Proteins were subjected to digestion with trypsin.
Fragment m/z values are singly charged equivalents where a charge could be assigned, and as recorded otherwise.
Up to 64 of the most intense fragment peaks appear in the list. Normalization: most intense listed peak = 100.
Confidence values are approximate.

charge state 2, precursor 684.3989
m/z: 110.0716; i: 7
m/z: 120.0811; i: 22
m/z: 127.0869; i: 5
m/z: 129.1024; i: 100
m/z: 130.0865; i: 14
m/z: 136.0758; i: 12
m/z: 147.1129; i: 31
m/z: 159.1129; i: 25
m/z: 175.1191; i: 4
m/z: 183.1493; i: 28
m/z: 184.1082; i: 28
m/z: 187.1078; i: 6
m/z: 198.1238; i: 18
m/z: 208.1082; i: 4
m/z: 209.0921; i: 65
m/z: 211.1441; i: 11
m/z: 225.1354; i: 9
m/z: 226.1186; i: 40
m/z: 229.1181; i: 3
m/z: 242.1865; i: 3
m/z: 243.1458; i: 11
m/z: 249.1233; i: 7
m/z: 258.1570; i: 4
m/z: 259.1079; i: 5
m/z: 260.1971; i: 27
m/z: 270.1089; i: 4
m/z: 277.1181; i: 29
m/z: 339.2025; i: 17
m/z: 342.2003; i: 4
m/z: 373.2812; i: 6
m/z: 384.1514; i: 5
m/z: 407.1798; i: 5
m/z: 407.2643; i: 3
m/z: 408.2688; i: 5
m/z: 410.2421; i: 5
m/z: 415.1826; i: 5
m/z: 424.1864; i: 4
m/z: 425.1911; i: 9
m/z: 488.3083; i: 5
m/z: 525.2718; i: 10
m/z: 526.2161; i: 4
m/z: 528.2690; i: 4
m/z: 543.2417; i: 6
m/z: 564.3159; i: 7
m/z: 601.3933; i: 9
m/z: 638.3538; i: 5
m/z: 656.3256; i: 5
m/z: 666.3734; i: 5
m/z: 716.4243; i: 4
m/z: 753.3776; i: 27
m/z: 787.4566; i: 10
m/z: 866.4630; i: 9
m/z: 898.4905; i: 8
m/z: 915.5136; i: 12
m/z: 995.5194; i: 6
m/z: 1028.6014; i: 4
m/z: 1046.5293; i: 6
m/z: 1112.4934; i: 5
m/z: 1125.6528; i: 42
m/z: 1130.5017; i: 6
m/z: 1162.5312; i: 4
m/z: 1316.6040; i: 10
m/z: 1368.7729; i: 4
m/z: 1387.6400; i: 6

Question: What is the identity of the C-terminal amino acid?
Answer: Lysine, symbol K.

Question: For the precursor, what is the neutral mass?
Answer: M = (m/z − 1.00728) × 2 = 1366.783 Da.

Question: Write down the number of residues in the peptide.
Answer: A total of 12 residues.

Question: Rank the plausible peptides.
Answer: NKPIQADLDIIK - 0.99

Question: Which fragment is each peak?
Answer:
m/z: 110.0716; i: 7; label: n/a
m/z: 120.0811; i: 22; label: n/a
m/z: 127.0869; i: 5; label: n/a
m/z: 129.1024; i: 100; label: y1-H2O+
m/z: 130.0865; i: 14; label: y1-NH3+
m/z: 136.0758; i: 12; label: n/a
m/z: 147.1129; i: 31; label: y1+
m/z: 159.1129; i: 25; label: n/a
m/z: 175.1191; i: 4; label: n/a
m/z: 183.1493; i: 28; label: n/a
m/z: 184.1082; i: 28; label: n/a
m/z: 187.1078; i: 6; label: n/a
m/z: 198.1238; i: 18; label: n/a
m/z: 208.1082; i: 4; label: n/a
m/z: 209.0921; i: 65; label: n/a
m/z: 211.1441; i: 11; label: n/a
m/z: 225.1354; i: 9; label: b2-H2O+
m/z: 226.1186; i: 40; label: b2-NH3+
m/z: 229.1181; i: 3; label: n/a
m/z: 242.1865; i: 3; label: y2-H2O+
m/z: 243.1458; i: 11; label: b2+
m/z: 249.1233; i: 7; label: n/a
m/z: 258.1570; i: 4; label: n/a
m/z: 259.1079; i: 5; label: n/a
m/z: 260.1971; i: 27; label: y2+
m/z: 270.1089; i: 4; label: n/a
m/z: 277.1181; i: 29; label: n/a
m/z: 339.2025; i: 17; label: internal PIQ
m/z: 342.2003; i: 4; label: internal LDI
m/z: 373.2812; i: 6; label: y3+
m/z: 384.1514; i: 5; label: n/a
m/z: 407.1798; i: 5; label: n/a
m/z: 407.2643; i: 3; label: n/a
m/z: 408.2688; i: 5; label: n/a
m/z: 410.2421; i: 5; label: internal PIQA
m/z: 415.1826; i: 5; label: internal ADLD
m/z: 424.1864; i: 4; label: n/a
m/z: 425.1911; i: 9; label: n/a
m/z: 488.3083; i: 5; label: y4+
m/z: 525.2718; i: 10; label: n/a
m/z: 526.2161; i: 4; label: n/a
m/z: 528.2690; i: 4; label: n/a
m/z: 543.2417; i: 6; label: n/a
m/z: 564.3159; i: 7; label: b5-NH3+
m/z: 601.3933; i: 9; label: y5+
m/z: 638.3538; i: 5; label: internal PIQADL
m/z: 656.3256; i: 5; label: n/a
m/z: 666.3734; i: 5; label: n/a
m/z: 716.4243; i: 4; label: y6+
m/z: 753.3776; i: 27; label: n/a
m/z: 787.4566; i: 10; label: y7+
m/z: 866.4630; i: 9; label: n/a
m/z: 898.4905; i: 8; label: y8-NH3+
m/z: 915.5136; i: 12; label: y8+
m/z: 995.5194; i: 6; label: b9+
m/z: 1028.6014; i: 4; label: y9+
m/z: 1046.5293; i: 6; label: n/a
m/z: 1112.4934; i: 5; label: n/a
m/z: 1125.6528; i: 42; label: y10+
m/z: 1130.5017; i: 6; label: n/a
m/z: 1162.5312; i: 4; label: n/a
m/z: 1316.6040; i: 10; label: n/a
m/z: 1368.7729; i: 4; label: n/a
m/z: 1387.6400; i: 6; label: n/a

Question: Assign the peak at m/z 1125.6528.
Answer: The signal at m/z 1125.6528 corresponds to y10+, namely the last 10 residues (PIQADLDIIK), charge 1+.

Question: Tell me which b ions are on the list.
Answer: b2 and b9.